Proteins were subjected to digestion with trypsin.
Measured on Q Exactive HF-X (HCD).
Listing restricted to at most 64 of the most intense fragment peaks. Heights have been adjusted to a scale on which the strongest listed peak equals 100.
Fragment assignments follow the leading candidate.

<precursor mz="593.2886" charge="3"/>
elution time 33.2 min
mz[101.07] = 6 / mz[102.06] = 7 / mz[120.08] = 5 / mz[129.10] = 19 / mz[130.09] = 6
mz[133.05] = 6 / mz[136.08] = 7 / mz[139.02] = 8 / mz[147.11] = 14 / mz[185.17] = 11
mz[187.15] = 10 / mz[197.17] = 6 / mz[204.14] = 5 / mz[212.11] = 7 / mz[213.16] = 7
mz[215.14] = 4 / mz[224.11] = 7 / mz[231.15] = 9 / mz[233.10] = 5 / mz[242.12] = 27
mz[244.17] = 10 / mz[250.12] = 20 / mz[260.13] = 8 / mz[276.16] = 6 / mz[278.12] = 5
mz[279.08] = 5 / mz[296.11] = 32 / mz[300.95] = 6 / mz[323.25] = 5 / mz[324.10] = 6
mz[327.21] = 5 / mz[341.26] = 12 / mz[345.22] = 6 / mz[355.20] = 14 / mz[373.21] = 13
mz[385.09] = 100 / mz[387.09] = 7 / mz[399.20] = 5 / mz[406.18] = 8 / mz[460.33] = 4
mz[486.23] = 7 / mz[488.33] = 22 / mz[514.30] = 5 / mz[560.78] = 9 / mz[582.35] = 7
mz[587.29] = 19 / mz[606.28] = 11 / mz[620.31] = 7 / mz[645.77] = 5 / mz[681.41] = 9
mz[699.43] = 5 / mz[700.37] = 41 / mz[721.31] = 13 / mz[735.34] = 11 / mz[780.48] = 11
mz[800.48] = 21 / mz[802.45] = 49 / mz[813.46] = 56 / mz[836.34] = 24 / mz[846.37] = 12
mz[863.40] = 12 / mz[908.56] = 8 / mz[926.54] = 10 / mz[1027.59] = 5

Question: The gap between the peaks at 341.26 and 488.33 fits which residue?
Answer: Observed 147.07, residue mass 147.07, matched to phenylalanine (F).

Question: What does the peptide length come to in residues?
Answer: It contains 15 residues.

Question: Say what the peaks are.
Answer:
m/z 147.11: y1
m/z 276.16: y2
m/z 260.13: y4^2
m/z 606.28: y5
m/z 721.31: y6
m/z 836.34: y7
m/z 645.77: y11^2
m/z 341.26: b3
m/z 488.33: b4
m/z 699.43: b6
m/z 129.10: y1-H2O
m/z 130.09: y1-NH3
m/z 323.25: b3-H2O
m/z 681.41: b6-H2O
m/z 460.33: a4
m/z 587.29: precursor-H2O^3
m/z 102.06: imm(E)
m/z 120.08: imm(F)

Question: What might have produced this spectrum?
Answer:
1. KVIFPNNEDDSNEEK: 0.99

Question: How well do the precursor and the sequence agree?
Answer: m/z (calc) = 593.2795; error = +15.4 ppm.